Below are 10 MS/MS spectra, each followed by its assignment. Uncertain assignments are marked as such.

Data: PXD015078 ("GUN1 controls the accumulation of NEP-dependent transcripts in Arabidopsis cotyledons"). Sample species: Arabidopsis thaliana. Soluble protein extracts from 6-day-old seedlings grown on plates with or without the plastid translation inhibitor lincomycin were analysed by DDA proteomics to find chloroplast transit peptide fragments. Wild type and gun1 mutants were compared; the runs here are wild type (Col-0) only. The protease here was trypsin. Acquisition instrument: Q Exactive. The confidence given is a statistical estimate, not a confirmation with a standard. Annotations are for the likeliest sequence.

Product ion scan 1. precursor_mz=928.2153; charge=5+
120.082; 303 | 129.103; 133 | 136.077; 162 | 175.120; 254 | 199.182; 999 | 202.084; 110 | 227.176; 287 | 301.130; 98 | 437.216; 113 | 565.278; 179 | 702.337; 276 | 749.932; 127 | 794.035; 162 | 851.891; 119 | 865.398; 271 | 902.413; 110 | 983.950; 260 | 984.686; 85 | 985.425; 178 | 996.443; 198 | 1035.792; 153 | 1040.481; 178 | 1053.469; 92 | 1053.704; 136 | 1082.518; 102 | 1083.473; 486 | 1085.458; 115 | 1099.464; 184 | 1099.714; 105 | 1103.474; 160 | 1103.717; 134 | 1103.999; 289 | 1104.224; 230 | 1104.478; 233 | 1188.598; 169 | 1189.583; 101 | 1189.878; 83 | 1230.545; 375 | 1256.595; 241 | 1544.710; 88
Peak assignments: Imm-F = 120.08 | Imm-Y = 136.08 | y1 = 175.12 | a2 = 199.18 | int SN = 202.08 | b2 = 227.18 | int YH = 301.13 | y3 = 437.22 | y4 = 565.28 | y5 = 702.34 | y19^3 = 794.04 | y14^2 = 851.89 | y6 = 865.40 | y15^2 = 902.41 | y16^2 = 983.95 | y7 = 996.44 | y17^2 = 1040.48 | y8 = 1083.47 | y9 = 1230.55 | y12 = 1544.71
Peptide call: IISNC[Carbamidomethyl]DGSSHPLDHPADYYDYHIYTSASNLFSMYHQFDR - 0.90
Intensity explained: 62%
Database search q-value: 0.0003
Residues the ladder does not order: S3-D20, Y21-H22, S26-A27, S28-L30, F37-D38

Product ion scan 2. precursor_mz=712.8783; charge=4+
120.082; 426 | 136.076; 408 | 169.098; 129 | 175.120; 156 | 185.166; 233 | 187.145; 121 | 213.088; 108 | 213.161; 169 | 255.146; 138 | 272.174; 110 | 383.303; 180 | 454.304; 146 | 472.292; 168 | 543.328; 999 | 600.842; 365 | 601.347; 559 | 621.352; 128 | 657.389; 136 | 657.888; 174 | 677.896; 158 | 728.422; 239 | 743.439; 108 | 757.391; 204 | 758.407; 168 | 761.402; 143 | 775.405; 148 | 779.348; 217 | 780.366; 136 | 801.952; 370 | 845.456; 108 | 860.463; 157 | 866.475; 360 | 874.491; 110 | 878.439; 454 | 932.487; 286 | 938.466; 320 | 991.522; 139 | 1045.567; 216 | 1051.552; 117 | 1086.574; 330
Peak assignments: Imm-F = 120.08 | Imm-Y = 136.08 | y1 = 175.12 | a2 = 185.17 | b2 = 213.16 | y2-17 = 255.15 | y2 = 272.17 | y10^2 = 621.35 | y11^2 = 677.90 | y12^2 = 728.42 | y20^3 = 758.41 | y13^2 = 801.95 | y14^2 = 866.48
Peptide call: LVYAEGAENGLEFTIVRPFNWIGPR - 0.90
Intensity explained: 33%
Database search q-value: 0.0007
Residues the ladder does not order: L1-V2, Y3-E5, G6-L11, V16-G23

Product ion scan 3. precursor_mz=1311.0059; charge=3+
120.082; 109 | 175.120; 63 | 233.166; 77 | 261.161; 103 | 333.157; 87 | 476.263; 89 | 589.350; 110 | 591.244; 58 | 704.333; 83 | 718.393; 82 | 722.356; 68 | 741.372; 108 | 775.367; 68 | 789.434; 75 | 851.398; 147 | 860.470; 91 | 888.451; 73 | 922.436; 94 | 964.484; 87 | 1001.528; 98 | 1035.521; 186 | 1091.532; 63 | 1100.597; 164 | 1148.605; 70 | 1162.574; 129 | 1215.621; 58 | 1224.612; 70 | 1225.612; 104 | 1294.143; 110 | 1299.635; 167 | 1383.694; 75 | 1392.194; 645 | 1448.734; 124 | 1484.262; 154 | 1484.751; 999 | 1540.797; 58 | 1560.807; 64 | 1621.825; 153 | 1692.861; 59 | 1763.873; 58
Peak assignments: Imm-F = 120.08 | y1 = 175.12 | a2 = 233.17 | b2 = 261.16 | int FGQ = 333.16 | int PVHAA = 476.26 | int PVHAAI = 589.35 | b6 = 722.36 | y6 = 741.37 | b7 = 851.40 | b16-17^2 = 860.47 | b8 = 964.48 | y8 = 1001.53 | b9 = 1035.52 | y9 = 1100.60 | b10 = 1148.61 | y10 = 1215.62 | y23^2 = 1225.61 | y24^2 = 1294.14 | y26-17^2 = 1383.69 | y26^2 = 1392.19 | y27^2 = 1448.73 | y28^2 = 1484.26 | y13 = 1484.75 | y29^2 = 1540.80 | y14 = 1621.83 | y15 = 1692.86
Peptide call: LFFGQEEIAIPVHAAIEAAC[Carbamidomethyl]AAHPTADVFINFASFR - 0.90
Intensity explained: 79%
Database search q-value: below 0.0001
Residues the ladder does not order: L1-F2, F3-E6, P11-V12, A14-A21, P24-A26, F29-I30, N31-F35

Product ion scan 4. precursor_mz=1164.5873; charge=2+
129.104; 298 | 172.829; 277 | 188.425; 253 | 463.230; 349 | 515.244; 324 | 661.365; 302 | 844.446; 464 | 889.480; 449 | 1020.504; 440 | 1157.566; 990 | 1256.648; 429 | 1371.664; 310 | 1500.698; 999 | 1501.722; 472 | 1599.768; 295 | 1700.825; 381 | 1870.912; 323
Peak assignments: y5 = 463.23 | b6 = 515.24 | y7 = 661.37 | y9 = 889.48 | y10 = 1020.50 | y11 = 1157.57 | y12 = 1256.65 | y13 = 1371.66 | y14 = 1500.70 | y15 = 1599.77 | y16 = 1700.83 | y18 = 1870.91
Peptide call: ALSDAGLTVEDVHMVEVVGSGSR - 0.99
Intensity explained: 76%
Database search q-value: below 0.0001
Residues the ladder does not order: A1-A5, V15-E16, G19-R23

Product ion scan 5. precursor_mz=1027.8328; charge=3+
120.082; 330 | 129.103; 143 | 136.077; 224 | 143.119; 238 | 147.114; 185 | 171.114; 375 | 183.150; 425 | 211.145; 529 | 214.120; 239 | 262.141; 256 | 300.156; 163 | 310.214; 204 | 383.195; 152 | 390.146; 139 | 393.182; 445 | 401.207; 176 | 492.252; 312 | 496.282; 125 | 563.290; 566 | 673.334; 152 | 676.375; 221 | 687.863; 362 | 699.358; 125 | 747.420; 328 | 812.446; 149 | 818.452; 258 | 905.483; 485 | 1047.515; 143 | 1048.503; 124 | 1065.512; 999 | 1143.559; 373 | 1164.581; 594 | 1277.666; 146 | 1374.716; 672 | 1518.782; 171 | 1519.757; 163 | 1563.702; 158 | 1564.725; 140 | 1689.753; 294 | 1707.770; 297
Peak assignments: Imm-F = 120.08 | y1-18 = 129.10 | Imm-Y = 136.08 | a2 = 143.12 | y1 = 147.11 | b2 = 171.11 | int PL-28 = 183.15 | int PL = 211.15 | y2 = 262.14 | b3 = 300.16 | int PLV = 310.21 | b4-18 = 383.20 | int C[Carbamidomethyl]SAA = 390.15 | y3 = 393.18 | b4 = 401.21 | y4 = 492.25 | b5-18 = 496.28 | y5 = 563.29 | y6 = 676.38 | y13^2 = 687.86 | y8 = 818.45 | y9 = 905.48 | y10 = 1065.51 | y11 = 1164.58 | y12 = 1277.67 | y13 = 1374.72 | y15 = 1518.78 | b15 = 1563.70 | b17-18 = 1689.75 | b17 = 1707.77
Peptide call: VAETINYGDHGSTFAGSPLVC[Carbamidomethyl]SAAIAVMDK - 0.99
Intensity explained: 83%
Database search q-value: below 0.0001
Residues the ladder does not order: V1-A2, I5-A15, G16-S17

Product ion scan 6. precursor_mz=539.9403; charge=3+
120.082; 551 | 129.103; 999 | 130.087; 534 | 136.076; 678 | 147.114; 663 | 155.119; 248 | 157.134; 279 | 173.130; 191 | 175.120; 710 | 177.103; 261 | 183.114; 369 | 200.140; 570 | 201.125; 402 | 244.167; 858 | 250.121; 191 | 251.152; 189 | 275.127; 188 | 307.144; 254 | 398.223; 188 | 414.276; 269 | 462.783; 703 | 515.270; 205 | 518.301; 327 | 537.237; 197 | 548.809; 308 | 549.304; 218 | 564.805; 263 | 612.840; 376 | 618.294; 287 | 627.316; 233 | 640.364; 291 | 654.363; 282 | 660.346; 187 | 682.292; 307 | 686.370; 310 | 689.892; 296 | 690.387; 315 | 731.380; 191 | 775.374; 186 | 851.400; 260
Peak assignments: y1-18 = 129.10 | y1-17 = 130.09 | y1 = 147.11 | a2 = 200.14 | y2 = 307.14 | y10-18^2 = 618.29 | y10^2 = 627.32 | y5 = 682.29 | b6 = 686.37 | y6-64 = 731.38
Peptide call: NIHHLAHLIDM[Oxidation]C[Carbamidomethyl]K - 0.90
Intensity explained: 30%
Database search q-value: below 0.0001
Residues the ladder does not order: N1-H3, H4-A6, H7-L8, I9-M11

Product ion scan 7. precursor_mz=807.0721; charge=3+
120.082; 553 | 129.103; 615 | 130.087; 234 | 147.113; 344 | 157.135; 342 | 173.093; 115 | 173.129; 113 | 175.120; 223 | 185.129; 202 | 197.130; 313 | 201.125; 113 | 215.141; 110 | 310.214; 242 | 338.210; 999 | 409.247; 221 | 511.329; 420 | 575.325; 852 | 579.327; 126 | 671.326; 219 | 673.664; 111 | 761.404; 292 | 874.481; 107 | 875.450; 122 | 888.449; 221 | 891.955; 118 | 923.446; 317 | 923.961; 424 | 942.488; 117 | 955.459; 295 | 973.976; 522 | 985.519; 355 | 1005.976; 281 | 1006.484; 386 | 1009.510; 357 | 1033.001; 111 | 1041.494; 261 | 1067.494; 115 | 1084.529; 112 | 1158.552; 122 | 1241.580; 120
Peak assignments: y1-18 = 129.10 | y1-17 = 130.09 | y1 = 147.11 | int IA-28 = 157.14 | int AT = 173.09 | int IA = 185.13 | a2 = 197.13 | y2-17 = 201.13 | a3 = 310.21 | b3 = 338.21 | b4 = 409.25 | y5-64 = 511.33 | y5 = 575.33 | y6 = 761.40 | y7 = 874.48 | y14^2 = 875.45 | y15^2 = 955.46 | y16-64^2 = 973.98 | y16^2 = 1005.98 | y16^2 isotope = 1006.48 | y17-17^2 = 1033.00 | y17^2 = 1041.49
Peptide call: [Gln->pyro-Glu]-QIIATC[Carbamidomethyl]M[Oxidation]NDQKDKLWPM[Oxidation]LAK - 0.90
Intensity explained: 66%
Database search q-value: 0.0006
Source protein: Elongation factor 2 (LOS1, Q9ASR1)
Residues the ladder does not order: Q1-I3, M7-K13, P16-A19

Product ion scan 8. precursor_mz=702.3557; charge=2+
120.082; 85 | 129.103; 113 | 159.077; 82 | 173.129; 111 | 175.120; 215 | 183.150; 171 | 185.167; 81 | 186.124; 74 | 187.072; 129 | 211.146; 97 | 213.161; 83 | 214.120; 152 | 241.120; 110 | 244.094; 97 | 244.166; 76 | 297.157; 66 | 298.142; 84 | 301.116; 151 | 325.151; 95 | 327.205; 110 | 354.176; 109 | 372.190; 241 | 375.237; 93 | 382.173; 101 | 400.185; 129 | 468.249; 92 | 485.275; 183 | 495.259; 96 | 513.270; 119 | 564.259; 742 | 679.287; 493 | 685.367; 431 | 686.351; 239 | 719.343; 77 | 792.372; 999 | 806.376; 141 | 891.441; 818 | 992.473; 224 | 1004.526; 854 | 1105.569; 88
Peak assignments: a2 = 159.08 | y1 = 175.12 | int VL-28 = 185.17 | b2 = 187.07 | int VL = 213.16 | int GGV = 214.12 | b3 = 244.09 | b4 = 301.12 | int GGVL = 327.21 | a5 = 372.19 | b5-18 = 382.17 | b5 = 400.19 | a6 = 485.28 | b6-18 = 495.26 | b6 = 513.27 | y6 = 564.26 | y7 = 679.29 | y8 = 792.37 | y9 = 891.44 | y10 = 1004.53
Peptide call: GEGGVLVIDGGGSMR - 0.99
Intensity explained: 70%
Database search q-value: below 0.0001
Source protein: Putative 4-hydroxy-4-methyl-2-oxoglutarate aldolase 3 (At5g56260, Q9FH13)
Residues the ladder does not order: G1-E2, G10-M14

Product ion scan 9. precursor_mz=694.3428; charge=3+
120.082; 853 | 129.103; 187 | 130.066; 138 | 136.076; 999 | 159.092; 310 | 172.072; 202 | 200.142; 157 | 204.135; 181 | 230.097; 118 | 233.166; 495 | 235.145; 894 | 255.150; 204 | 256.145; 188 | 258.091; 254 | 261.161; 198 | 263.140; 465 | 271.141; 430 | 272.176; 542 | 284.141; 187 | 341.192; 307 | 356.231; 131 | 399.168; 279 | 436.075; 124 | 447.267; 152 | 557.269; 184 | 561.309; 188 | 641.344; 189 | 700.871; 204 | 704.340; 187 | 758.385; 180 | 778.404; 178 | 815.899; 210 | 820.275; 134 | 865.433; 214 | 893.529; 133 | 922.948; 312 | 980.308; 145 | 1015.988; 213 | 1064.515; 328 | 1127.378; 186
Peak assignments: Imm-F = 120.08 | Imm-Y = 136.08 | Imm-W = 159.09 | a2 = 272.18 | y5 = 641.34 | y11-18^2 = 704.34 | y6 = 778.40
Peptide call: WIPC[Carbamidomethyl]VEFELEHGFVYR - 0.60

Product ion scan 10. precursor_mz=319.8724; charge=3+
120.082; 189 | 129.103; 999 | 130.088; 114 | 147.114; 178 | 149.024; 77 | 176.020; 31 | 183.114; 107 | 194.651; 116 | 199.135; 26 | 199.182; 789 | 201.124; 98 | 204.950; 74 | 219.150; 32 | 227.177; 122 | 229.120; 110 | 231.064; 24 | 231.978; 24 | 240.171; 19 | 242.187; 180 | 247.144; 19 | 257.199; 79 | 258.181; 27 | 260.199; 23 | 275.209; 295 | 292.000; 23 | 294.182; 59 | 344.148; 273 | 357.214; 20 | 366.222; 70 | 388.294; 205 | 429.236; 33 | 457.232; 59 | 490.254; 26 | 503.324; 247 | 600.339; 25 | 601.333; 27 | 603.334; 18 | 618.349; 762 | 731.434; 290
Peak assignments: y1-18 = 129.10 | y1-17 = 130.09 | y1 = 147.11 | y3^2 = 194.65 | a2 = 199.18 | int LD-28 = 201.12 | b2 = 227.18 | int LD = 229.12 | int DD = 231.06 | int LK = 242.19 | y2-18 = 257.20 | y2-17 = 258.18 | y2 = 275.21 | int LDD = 344.15 | y6-18^2 = 357.21 | y6^2 = 366.22 | y3 = 388.29 | int LLDD = 457.23 | y4 = 503.32 | y5-18 = 600.34 | y5 = 618.35 | y6 = 731.43
Peptide call: LLLDDLKK - 0.99
Intensity explained: 86%
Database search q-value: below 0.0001
Residues the ladder does not order: none